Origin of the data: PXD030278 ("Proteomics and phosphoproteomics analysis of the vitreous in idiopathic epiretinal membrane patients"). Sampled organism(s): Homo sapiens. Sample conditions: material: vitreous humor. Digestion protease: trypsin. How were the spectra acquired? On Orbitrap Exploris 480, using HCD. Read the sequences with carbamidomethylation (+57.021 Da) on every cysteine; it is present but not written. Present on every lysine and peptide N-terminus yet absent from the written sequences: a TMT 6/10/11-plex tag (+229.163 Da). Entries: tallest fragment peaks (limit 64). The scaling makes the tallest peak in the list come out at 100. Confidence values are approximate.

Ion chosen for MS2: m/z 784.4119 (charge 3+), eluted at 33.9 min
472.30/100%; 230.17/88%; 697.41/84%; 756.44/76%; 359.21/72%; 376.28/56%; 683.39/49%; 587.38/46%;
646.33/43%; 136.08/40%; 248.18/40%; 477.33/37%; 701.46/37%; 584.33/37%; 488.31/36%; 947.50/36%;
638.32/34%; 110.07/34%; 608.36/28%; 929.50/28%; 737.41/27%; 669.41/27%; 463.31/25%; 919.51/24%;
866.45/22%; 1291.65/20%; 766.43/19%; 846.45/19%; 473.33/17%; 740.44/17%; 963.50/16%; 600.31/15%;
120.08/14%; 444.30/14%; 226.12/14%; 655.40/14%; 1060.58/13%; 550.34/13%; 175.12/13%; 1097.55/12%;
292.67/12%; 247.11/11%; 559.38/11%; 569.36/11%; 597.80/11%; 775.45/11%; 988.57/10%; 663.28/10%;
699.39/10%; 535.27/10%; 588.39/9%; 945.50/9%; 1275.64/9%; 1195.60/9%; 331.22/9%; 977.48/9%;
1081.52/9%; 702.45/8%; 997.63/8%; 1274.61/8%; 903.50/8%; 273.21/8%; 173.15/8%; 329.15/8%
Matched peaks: immonium Y 136.08, whole tag 230.17, a1+ 331.22, b1+ 359.21, y1+ 376.28, y2+ 477.33, b3+ 584.33, y8++ 597.80, y3+ 608.36, y9++ 646.33, a4+ 655.40, b4+ 683.39, y4+ 737.41, b5+ 846.45, y5+ 866.45, a6+ 919.51, b6-H2O+ 929.50, b6+ 947.50, y6-NH3+ 977.48, b7+ 1060.58, y7+ 1081.52, y9-NH3+ 1274.61, y9+ 1291.65
Best candidate: EPQVYTLPP[Oxidation]SQEEMTK
Confidence in the match: likely, 80%
Other possibilities: EPQVYTLP[Oxidation]PSQEEMTK, long shot, 15%
The fragments leave the site open.
Protein: Immunoglobulin heavy constant gamma 4 (IGHG4, P01861)
Location: 225-240
Organism: Homo sapiens